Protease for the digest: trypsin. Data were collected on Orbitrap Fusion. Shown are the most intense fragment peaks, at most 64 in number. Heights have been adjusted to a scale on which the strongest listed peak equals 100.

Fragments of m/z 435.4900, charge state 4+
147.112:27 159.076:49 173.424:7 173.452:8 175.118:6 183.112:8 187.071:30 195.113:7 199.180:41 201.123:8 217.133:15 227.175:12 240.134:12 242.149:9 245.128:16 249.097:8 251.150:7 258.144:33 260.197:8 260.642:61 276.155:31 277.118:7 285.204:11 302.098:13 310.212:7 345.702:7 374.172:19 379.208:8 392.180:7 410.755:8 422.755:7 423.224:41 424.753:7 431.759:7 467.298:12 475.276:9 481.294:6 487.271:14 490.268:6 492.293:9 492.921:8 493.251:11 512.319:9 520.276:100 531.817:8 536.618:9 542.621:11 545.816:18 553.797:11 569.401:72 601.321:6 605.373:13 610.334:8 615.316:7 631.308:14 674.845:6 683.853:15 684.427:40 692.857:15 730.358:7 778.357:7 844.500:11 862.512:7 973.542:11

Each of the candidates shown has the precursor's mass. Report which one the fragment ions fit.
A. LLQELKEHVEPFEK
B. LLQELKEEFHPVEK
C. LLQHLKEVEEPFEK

The peptide is LLQHLKEVEEPFEK (C).

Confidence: 99%
Ion assignments:
mz,ion
147.112,y_1
199.180,a_2
217.133,internal-PF-CO
227.175,b_2
242.149,internal-LQ
245.128,internal-PF
251.150,internal-HL
258.144,y_2-H2O
260.642,y_4 2+
276.155,y_2
277.118,internal-FE
374.172,internal-EPF
379.208,internal-LQH
422.755,b_7-H2O 2+
423.224,y_3
431.759,b_7 2+
481.294,b_8 2+
492.293,b_4
520.276,y_4
542.621,y_13 3+
545.816,b_9 2+
605.373,b_5
610.334,b_10 2+
615.316,y_10-H2O 2+
631.308,y_5-H2O
683.853,y_11-H2O 2+
692.857,y_11 2+
778.357,y_6
844.500,b_7-H2O
862.512,b_7